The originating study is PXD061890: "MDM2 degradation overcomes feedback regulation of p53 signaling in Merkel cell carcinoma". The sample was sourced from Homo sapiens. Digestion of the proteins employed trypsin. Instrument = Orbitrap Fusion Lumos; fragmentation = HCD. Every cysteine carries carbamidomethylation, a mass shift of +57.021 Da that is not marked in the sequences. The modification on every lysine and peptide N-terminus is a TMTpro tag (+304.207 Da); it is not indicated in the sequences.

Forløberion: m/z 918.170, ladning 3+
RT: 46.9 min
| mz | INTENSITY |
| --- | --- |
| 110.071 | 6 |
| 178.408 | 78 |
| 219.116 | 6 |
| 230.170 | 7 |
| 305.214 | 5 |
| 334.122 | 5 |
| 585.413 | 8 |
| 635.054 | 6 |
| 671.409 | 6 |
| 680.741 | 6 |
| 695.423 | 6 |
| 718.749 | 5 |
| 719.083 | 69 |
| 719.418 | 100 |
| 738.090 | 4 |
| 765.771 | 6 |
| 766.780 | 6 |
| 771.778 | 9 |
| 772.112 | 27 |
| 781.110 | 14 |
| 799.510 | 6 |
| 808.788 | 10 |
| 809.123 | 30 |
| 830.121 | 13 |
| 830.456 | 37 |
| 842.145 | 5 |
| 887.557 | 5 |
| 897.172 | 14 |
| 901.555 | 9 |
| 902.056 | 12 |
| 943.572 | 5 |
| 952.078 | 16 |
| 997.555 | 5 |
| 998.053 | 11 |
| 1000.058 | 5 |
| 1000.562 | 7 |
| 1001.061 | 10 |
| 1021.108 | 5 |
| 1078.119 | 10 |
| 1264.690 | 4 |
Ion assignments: 585.413: b2^2+ +KK, 799.510: b6^2+, 901.555: b8^2+ +GF, 952.078: b9^2+ +T, 1078.119: b11^2+ +HD, 943.572: b9-NH3^2+, 110.071: H immonium, 305.214: cleaved tag, 902.056: b8^2+ iso1
Peptide: KKPTTEGFTHDWM(ox)VF - moderate or KKPTTEGFTHDW(ox)MVF - very weak